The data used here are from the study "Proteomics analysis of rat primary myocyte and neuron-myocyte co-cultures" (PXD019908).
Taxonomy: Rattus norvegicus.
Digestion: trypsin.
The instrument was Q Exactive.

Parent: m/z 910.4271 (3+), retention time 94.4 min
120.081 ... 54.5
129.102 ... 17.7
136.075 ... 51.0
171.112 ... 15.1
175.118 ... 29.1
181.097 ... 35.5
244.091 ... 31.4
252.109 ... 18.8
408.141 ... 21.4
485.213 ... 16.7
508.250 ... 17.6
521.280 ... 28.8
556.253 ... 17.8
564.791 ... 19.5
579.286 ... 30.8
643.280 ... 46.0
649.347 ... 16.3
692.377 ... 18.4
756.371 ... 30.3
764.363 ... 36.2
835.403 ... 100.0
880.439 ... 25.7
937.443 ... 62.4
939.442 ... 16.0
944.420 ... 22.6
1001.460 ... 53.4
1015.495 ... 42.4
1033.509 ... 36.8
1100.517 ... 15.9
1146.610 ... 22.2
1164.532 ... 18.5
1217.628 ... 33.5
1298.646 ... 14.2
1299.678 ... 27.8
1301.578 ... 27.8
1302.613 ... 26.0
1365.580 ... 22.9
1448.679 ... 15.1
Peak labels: 175.118 = y1 +R; 485.213 = y3 +YM[+15.9949]; 556.253 = y4 +A; 643.280 = y5 +S; 756.371 = y6 +L; 944.420 = y8 +GM; 1001.460 = y9 +G; 1164.532 = y10 +Y; 1365.580 = y13 +GGS; 252.109 = b2 +HN; 521.280 = b5 +LGV; 649.347 = b6 +Q; 764.363 = b7 +D; 835.403 = b8 +A; 1033.509 = b10 +PT; 1146.610 = b11 +I; 1217.628 = b12 +A; 579.286 = y5-CH4SO; 1100.517 = y10-CH4SO; 939.442 = y18-NH3++; 1015.495 = b10-H2O; 508.250 = b10-H2O++; 564.791 = b11-H2O++; 171.112 = int LG; 244.091 = int QD; 120.081 = immonium F; 136.075 = immonium Y
Match: HNLGVQDAPTIAFGGSYGGMLSAYM[+15.9949]R
P(correct): 99%
Also possible: none
Error: -5.2 ppm
Share of listed intensity explained: 74%
Backbone bonds with an ion: 17 of 25
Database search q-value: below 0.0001
Measured neutral mass: 2728.259 Da